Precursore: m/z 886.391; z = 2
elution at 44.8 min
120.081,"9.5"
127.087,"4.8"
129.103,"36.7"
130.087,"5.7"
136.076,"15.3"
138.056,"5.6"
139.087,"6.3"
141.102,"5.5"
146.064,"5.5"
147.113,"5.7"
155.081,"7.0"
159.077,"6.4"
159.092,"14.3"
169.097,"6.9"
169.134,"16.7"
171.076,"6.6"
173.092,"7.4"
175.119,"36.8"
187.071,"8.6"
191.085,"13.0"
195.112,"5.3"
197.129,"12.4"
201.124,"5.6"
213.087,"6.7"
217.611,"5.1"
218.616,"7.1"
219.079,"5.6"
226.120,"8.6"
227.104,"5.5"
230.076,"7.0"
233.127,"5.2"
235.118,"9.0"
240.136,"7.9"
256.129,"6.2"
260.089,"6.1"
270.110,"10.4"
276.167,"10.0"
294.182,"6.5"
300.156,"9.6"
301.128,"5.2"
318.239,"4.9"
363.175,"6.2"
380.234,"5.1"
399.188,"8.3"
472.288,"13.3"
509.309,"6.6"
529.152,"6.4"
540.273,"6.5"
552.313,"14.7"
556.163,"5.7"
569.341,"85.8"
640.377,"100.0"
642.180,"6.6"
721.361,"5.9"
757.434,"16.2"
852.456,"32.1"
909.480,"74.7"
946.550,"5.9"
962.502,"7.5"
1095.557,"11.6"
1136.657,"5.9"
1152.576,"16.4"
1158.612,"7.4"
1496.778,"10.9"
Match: MSGDDNGWGPDAPPVTR
Conf.: secure
Modified residues: none
Molecular formula: C74H110N22O27S
Share of listed intensity explained: 66%
Cleavages seen: 10 of 16
Neutral mass: 1770.767 Da
Fragment ions: 640.38 [y6], 569.34 [y5], 909.48 [y9], 175.12 [y1], 852.46 [y8], 169.13 [internal-PV-CO], 1152.58 [y11], 552.31 [y5-NH3], 159.09 [Imm-W], 472.29 [y4], 191.09 [a2], 197.13 [internal-PV], 1095.56 [y10], 270.11 [internal-GPD], 276.17 [y2], 187.07 [internal-DA], 230.08 [internal-DN], 155.08 [internal-GP], 169.10 [internal-AP], 213.09 [internal-PD], 294.18 [internal-PPV], 159.08 [internal-DA-CO], 260.09 [internal-SGD], 219.08 [b2], 201.12 [internal-VT], 141.10 [internal-AP-CO], 195.11 [internal-PP], 301.13 [internal-GWG], 127.09 [internal-GP-CO]

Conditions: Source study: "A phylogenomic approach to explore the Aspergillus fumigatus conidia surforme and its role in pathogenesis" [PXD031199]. Sample details: material: conidial surface peptides (trypsin shaving); medium: potato dextrose agar. Protease used: trypsin. The instrument in this experiment was Q Exactive HF.